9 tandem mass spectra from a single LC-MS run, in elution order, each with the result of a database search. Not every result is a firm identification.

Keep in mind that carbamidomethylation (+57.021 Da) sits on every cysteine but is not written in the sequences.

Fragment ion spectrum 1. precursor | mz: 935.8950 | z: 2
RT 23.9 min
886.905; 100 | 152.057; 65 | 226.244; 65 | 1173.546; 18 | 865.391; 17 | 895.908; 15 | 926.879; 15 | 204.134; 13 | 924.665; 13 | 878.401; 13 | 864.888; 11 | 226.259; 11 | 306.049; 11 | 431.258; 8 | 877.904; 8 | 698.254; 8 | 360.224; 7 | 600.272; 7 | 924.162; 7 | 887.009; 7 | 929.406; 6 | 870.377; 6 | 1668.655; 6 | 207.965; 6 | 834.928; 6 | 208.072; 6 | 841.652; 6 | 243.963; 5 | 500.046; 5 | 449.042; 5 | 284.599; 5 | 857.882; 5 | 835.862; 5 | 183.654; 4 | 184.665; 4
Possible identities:
1. S(ph)GRTSEPNSEDEAAGVGK [0.40]
2. SGRTS(ph)EPNSEDEAAGVGK [0.10]
3. SGRT(ph)SEPNSEDEAAGVGK [0.05]
4. other [0.45]
Localization is not certain.
Annotation (best match):
204.134 y2
360.224 y4
431.258 y5
1173.546 y12
698.254 b6
600.272 b6-H3PO4
886.905 prec-H3PO4++
926.879 prec-H2O++

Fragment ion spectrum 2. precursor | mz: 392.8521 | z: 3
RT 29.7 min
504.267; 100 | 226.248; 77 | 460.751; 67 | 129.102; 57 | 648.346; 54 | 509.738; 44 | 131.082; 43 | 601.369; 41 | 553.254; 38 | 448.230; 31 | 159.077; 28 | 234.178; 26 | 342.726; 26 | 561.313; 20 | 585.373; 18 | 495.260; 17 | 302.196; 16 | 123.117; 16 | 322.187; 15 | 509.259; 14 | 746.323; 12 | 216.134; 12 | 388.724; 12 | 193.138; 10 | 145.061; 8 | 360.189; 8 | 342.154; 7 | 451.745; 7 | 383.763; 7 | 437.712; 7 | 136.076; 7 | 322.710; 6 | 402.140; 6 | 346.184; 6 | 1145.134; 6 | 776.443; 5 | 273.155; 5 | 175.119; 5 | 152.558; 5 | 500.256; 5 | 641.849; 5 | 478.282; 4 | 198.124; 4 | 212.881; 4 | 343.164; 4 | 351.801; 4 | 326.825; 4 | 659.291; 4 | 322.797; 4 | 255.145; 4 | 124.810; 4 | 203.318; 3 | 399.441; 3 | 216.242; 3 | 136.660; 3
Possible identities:
1. ASGSKSLGS(ph)FR [0.98]
Mass error: +0.7 ppm | Cleavages seen: 7 of 10 | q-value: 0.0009
Annotation:
175.119 y1
322.187 y2
659.291 y5
746.323 y6
437.712 y7++
509.738 y9++
553.254 y10++
159.077 b2
448.230 y4-H3PO4
561.313 y5-H3PO4
648.346 y6-H3PO4
776.443 y7-H3PO4
388.724 y7-H3PO4++
460.751 y9-H3PO4++
504.267 y10-H3PO4++
131.082 a2
360.189 prec-H3PO4+++
145.061 internal-SG
198.124 internal-SK-H2O
216.134 internal-SK
255.145 internal-GSK-H2O
273.155 internal-GSK

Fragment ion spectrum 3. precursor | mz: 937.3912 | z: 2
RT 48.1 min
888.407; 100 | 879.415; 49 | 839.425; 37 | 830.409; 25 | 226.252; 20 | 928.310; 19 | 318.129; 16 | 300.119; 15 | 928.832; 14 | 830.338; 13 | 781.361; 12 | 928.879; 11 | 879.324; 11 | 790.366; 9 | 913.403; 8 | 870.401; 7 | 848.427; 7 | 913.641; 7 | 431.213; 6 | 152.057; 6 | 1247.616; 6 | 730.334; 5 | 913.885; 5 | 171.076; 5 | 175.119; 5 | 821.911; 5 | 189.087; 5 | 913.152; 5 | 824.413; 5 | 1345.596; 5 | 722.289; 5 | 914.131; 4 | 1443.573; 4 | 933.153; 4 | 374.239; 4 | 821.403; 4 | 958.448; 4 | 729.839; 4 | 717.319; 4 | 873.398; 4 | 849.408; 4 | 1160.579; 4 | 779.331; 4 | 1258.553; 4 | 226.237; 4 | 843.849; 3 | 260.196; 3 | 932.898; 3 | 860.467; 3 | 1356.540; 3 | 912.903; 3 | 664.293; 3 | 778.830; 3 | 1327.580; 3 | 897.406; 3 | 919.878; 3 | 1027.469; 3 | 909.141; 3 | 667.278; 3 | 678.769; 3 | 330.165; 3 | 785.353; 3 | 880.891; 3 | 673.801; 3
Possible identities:
1. TSELSSGSS(ph)FRNS(ph)NLK [0.70]
2. TSELSS(ph)GSSFRNS(ph)NLK [0.15]
3. TSELSSGS(ph)SFRNS(ph)NLK [0.15]
Localization is not certain.
Annotation (best match):
260.196 y2
374.239 y3
958.448 y7
1356.540 y11
678.769 y11++
1443.573 y12
722.289 y12++
778.830 y13++
189.087 b2
318.129 b3
431.213 b4
667.278 b12++
860.467 y7-H3PO4
1027.469 y8-H3PO4
1258.553 y11-H3PO4
1345.596 y12-H3PO4
729.839 y13-H3PO4++
171.076 b2-H2O
300.119 b3-H2O
888.407 prec-H3PO4++
928.879 prec-NH3++
330.165 internal-SEL
730.334 y13-H3PO4++ isotope
779.331 y13++ isotope

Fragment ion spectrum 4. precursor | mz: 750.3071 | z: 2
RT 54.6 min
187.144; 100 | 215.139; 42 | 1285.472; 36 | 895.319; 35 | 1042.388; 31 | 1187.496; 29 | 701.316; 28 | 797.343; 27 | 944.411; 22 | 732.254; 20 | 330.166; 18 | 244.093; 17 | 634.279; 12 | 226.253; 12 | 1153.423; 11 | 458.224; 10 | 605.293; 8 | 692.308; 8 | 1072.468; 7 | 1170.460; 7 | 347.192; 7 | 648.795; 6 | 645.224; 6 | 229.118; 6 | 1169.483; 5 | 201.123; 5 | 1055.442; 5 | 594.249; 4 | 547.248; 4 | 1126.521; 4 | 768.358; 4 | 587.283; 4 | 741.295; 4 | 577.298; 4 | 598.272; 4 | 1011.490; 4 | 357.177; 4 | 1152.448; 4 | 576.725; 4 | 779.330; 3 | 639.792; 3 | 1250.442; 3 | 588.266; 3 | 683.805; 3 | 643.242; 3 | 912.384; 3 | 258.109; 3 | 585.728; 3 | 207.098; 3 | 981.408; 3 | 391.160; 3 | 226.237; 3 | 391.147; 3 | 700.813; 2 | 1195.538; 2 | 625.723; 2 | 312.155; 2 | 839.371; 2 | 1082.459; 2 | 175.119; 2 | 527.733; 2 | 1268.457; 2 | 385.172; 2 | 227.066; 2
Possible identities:
1. TLDQFYSRDS(ph)TS [0.98]
Mass error: +1.3 ppm | Cleavages seen: 9 of 11 | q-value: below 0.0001
Annotation:
207.098 y2
645.224 y5
732.254 y6
895.319 y7
1042.388 y8
585.728 y9++
1285.472 y10
643.242 y10++
215.139 b2
330.166 b3
458.224 b4
605.293 b5
768.358 b6
1011.490 b8
1126.521 b9
391.147 y4-H3PO4
547.248 y5-H3PO4
634.279 y6-H3PO4
797.343 y7-H3PO4
944.411 y8-H3PO4
1072.468 y9-H3PO4
1153.423 y9-NH3
576.725 y9-H2O++
1187.496 y10-H3PO4
1268.457 y10-NH3
594.249 y10-H3PO4++
312.155 b3-H2O
587.283 b5-H2O
588.266 b5-NH3
1195.538 b10-H3PO4
598.272 b10-H3PO4++
648.795 b11-H3PO4++
187.144 a2
577.298 a5
701.316 prec-H3PO4++
741.295 prec-H2O++
201.123 internal-LD-CO
229.118 internal-LD
244.093 internal-DQ
357.177 internal-LDQ
391.160 internal-DQF

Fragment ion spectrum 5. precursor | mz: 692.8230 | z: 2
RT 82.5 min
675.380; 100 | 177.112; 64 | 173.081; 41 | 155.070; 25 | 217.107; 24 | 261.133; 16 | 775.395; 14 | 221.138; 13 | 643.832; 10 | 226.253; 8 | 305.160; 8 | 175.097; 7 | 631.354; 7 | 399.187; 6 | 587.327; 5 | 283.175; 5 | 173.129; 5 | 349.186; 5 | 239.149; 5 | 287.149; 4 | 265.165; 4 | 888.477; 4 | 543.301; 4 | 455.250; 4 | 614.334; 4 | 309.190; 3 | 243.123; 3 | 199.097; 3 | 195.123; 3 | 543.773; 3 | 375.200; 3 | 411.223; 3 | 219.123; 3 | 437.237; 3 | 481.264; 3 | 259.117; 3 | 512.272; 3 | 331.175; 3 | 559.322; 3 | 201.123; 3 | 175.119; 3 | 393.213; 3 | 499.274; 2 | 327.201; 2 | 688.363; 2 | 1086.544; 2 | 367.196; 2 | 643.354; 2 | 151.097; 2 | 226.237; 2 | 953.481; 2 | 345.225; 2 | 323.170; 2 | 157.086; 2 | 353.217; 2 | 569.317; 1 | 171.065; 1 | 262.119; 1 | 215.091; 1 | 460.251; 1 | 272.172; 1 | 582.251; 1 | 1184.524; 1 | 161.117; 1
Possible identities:
1. SLS(ph)EISEVDAVR [0.90]
Mass error: +2.3 ppm | Cleavages seen: 8 of 11 | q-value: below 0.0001
Annotation:
175.119 y1
345.225 y3
460.251 y4
559.322 y5
688.363 y6
775.395 y7
888.477 y8
1184.524 y10
201.123 b2
1086.544 y10-H3PO4
543.773 y10-H3PO4++
399.187 b4-H3PO4
512.272 b5-H3PO4
173.129 a2
643.832 prec-H3PO4++

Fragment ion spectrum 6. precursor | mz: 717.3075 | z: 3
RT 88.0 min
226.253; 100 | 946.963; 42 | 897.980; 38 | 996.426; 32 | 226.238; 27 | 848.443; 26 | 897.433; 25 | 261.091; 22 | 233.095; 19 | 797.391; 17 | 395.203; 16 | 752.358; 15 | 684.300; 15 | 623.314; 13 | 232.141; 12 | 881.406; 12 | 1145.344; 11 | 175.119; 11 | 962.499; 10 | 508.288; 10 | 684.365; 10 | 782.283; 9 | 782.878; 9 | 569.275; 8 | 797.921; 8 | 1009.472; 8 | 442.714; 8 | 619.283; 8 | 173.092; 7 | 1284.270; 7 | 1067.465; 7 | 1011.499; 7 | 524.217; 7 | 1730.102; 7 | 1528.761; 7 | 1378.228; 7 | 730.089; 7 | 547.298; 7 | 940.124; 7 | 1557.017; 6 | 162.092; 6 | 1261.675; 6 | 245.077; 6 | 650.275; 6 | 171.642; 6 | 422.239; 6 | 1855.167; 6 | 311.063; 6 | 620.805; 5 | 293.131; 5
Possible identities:
1. AS(ph)PALM(ox)DLSTADEEDLYGR [0.99]
Mass error: +3.9 ppm | Cleavages seen: 10 of 18
Annotation:
175.119 y1
232.141 y2
395.203 y3
508.288 y4
623.314 y5
752.358 y6
881.406 y7
996.426 y8
1067.465 y9
782.283 b7
422.239 b5-H3PO4
569.275 b6-H3PO4
684.300 b7-H3PO4
797.391 b8-H3PO4

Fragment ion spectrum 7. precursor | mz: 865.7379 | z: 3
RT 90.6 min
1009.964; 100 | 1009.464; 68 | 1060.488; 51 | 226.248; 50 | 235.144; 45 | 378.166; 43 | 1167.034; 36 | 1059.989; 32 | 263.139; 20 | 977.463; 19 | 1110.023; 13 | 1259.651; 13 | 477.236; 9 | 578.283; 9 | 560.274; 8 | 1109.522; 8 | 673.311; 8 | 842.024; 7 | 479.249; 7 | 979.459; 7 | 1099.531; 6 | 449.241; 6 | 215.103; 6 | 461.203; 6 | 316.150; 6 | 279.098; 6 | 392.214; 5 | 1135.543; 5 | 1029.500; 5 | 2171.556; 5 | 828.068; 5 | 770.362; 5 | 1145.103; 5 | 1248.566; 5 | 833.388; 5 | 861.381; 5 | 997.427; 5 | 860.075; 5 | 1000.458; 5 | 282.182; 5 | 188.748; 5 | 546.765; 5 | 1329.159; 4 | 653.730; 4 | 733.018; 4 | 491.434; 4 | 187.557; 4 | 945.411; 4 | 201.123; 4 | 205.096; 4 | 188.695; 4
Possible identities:
1. VYDVTPFM(ox)DDHPGGDEVLLSSTGK [0.90]
Mass error: +2.8 ppm | Cleavages seen: 8 of 23 | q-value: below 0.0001 | Organism: Arabidopsis thaliana
Annotation:
392.214 y4
479.249 y5
1259.651 y13
1009.464 y19++
1059.989 y20++
1109.522 y21++
1167.034 y22++
1248.566 y23++
263.139 b2
378.166 b3
477.236 b4
578.283 b5
977.463 y19-CH4SO++
1000.458 y19-H2O++
560.274 b5-H2O
235.144 a2
449.241 a4
201.123 internal-VT
215.103 internal-DV
279.098 internal-YD
316.150 internal-DVT
1009.964 y19++ isotope
1060.488 y20++ isotope
1110.023 y21++ isotope

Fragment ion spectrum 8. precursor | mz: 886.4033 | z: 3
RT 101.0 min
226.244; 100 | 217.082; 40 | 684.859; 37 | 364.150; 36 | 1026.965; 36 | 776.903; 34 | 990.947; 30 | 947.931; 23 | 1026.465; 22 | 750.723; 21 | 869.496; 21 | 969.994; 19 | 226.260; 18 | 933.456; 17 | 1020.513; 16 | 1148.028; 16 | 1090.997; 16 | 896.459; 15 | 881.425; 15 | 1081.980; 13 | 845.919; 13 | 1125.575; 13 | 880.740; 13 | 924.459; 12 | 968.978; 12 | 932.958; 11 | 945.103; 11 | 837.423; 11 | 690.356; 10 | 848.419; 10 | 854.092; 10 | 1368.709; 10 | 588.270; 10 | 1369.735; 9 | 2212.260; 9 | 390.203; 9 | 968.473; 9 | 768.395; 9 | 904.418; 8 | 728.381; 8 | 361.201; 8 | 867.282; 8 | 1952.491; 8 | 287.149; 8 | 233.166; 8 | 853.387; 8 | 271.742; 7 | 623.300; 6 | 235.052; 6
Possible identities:
1. SEFLEASSSS(ph)PSPPLHSFPSSFPR [0.50]
2. SEFLEASSS(ph)SPSPPLHSFPSSFPR [0.15]
3. SEFLEASS(ph)SSPSPPLHSFPSSFPR [0.15]
4. SEFLEAS(ph)SSSPSPPLHSFPSSFPR [0.10]
Localization is not certain.
Organism: Arabidopsis thaliana
Annotation (best match):
690.356 y6
837.423 y7
924.459 y8
1368.709 y12
684.859 y12++
728.381 y13++
776.903 y14++
990.947 y18++
1026.465 y19++
1090.997 y20++
217.082 b2
364.150 b3
768.395 y14-NH3++
1081.980 y20-H2O++
588.270 b5-H2O
880.740 prec-NH3+++
390.203 internal-EFL
1026.965 y19++ isotope

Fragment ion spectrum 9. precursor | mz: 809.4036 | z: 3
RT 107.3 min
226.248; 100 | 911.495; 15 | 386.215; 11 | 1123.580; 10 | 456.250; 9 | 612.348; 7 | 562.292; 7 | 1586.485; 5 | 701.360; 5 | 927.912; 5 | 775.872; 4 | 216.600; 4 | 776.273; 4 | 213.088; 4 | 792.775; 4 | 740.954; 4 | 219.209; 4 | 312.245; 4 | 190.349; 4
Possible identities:
1. VGGLWVYTPNSEPDPLSLDPNR [0.90]
Mass error: -1.0 ppm | Cleavages seen: 6 of 21 | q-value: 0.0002 | Organism: Arabidopsis thaliana
Annotation:
386.215 y3
701.360 y6
911.495 y8
456.250 y8++
1123.580 y10
562.292 y10++
775.872 y14++
612.348 b6

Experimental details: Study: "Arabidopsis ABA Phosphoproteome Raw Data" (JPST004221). The sample was prepared from Arabidopsis thaliana. Phosphopeptides enriched by HAMMOC (hydroxy acid-modified metal oxide chromatography); label-free quantification by data-dependent acquisition on a Q Exactive. Experimental condition: strain: Col-0; genotype: wild type; material: root; treatment: abscisic acid (ABA); dose: 50 µM; time: 0 min; extract: phosphopeptide enrichment (HAMMOC). Digested with trypsin. MS2 spectra: HCD, acquired on Q Exactive.